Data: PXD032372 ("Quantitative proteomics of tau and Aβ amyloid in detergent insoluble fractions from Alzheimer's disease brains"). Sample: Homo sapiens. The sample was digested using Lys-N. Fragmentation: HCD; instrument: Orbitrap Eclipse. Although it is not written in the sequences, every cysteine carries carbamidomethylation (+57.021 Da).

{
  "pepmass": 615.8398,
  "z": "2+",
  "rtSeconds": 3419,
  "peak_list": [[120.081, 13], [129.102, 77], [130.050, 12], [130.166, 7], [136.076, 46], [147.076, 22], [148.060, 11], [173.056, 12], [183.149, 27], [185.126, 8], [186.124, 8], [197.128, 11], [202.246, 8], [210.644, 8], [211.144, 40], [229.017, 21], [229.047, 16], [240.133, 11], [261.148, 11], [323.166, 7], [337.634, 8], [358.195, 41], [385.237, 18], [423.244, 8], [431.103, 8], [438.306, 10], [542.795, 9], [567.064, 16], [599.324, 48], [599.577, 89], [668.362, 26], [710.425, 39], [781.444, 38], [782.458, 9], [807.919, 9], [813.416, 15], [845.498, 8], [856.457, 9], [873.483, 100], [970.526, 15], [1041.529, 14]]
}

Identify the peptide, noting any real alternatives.
KPVIGSQYPLE - 99%

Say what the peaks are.
- 130.050: y1-H2O+
- 136.076: imm(Y)
- 148.060: y1+
- 261.148: y2+
- 358.195: y3+
- 438.306: b4+
- 710.425: b7+
- 856.457: b8-NH3+
- 873.483: b8+
- 970.526: b9+

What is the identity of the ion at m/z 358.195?
m/z 358.195 is labelled y3+, which refers to the last 3 residues (PLE), charge 1+.

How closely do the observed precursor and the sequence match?
Theoretical m/z 615.8401; mass error -0.4 ppm.

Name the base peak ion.
It is b8+ at m/z 873.483: the first 8 residues (KPVIGSQY), charge 1+.